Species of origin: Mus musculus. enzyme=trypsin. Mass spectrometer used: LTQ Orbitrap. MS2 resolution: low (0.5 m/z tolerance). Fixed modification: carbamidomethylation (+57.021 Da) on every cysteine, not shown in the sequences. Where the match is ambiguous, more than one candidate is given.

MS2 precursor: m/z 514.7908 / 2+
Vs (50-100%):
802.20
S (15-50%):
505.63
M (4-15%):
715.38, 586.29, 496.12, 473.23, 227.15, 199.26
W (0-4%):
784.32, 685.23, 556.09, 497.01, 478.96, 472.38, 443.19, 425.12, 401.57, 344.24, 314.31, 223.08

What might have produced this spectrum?
LISEIEYR(+6.02) (near certain, 99%)

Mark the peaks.
199.26 (a2) | 227.15 (b2) | 344.24 (y2) | 425.12 (b4-H2O) | 443.19 (b4) | 473.23 (y3) | 505.63 (prec-H2O++) | 556.09 (b5) | 586.29 (y4) | 715.38 (y5) | 784.32 (y6-H2O) | 802.20 (y6)

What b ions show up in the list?
b2, b4 and b5.

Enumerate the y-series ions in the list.
y2, y3, y4, y5 and y6.

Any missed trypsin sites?
None present.

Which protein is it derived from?
Palladin (Palld, Q9ET54), residues 993 to 1000; the same sequence is also encoded elsewhere (other genes: 1).